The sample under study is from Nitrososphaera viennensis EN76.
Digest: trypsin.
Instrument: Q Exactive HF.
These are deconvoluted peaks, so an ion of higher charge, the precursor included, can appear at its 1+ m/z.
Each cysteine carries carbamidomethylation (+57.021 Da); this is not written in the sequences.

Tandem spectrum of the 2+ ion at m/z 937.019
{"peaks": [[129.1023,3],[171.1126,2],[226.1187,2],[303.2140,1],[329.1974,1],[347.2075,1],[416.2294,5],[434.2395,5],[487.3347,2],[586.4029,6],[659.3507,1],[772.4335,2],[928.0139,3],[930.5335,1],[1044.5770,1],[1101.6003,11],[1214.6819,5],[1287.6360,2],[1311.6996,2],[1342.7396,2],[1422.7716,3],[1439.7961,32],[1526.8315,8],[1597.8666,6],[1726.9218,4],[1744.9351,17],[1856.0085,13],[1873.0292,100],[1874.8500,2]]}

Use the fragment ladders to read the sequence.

The 2+ precursor at m/z 937.019 corresponds to a neutral mass of 1872.023 Da.

The y ladder begins at 19.018 (water plus a proton) and is read from the C-terminus:
y2 303.2140: +284.1962 = a gap that fits K + R (order open)
y4 487.3347: +184.1207 = a gap that fits A + L/I (order open)
y5 586.4029: +99.0682 = V
y 930.5335: +344.1306 = a gap of unknown composition
y 1044.5770: +114.0435 = N
y 1101.6003: +57.0233 = G
y 1214.6819: +113.0816 = L/I
y 1342.7396: +128.0577 = Q
y 1439.7961: +97.0565 = P
y 1526.8315: +87.0354 = S
y 1597.8666: +71.0351 = A
y 1744.9351: +147.0685 = F
MH+ minus the last y ion: 128.10 = K

From a start of one proton (1.007), the b ions read from the N-terminal end:
b 347.2075: +346.2002 = a gap of unknown composition
b 434.2395: +87.0320 = S
b 659.3507: +225.1112 = a gap that fits P + Q (order open)
b 772.4335: +113.0828 = L/I
b 1287.6360: +515.2025 = a gap of unknown composition
b 1726.9218: +439.2858 = a gap of unknown composition
Spacing between the final b ion and MH+ minus water: 128.10 = K

The complement of y 303.2140 lies 156.10 from b 1726.9218: R

Putting the steps together: KFASPQLGN<344.1306>V<184.1207>RK. This is not a full sequence. L = Leu or Ile.

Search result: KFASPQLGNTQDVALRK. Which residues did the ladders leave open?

344.1306: TQD, 344.133 by calculation
184.1207: AL, 184.121 by calculation
Peptide mass: 1872.022 Da (calculated).

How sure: 0.99
Fragment matches:
mz,ion
129.10,y1-H2O
171.11,LG internal
226.12,PQ internal
303.21,y2
329.20,b3-H2O
347.21,b3
416.23,b4-H2O
434.24,b4
487.33,y4
586.40,y5
659.35,b6
772.43,b7
928.01,precursor-H2O²⁺
930.53,y8
1044.58,y9
1101.60,y10
1214.68,y11
1287.64,b12
1342.74,y12
1422.77,y13-NH3
1439.80,y13
1526.83,y14
1597.87,y15
1726.92,b16
1744.94,y16
1873.03,precursor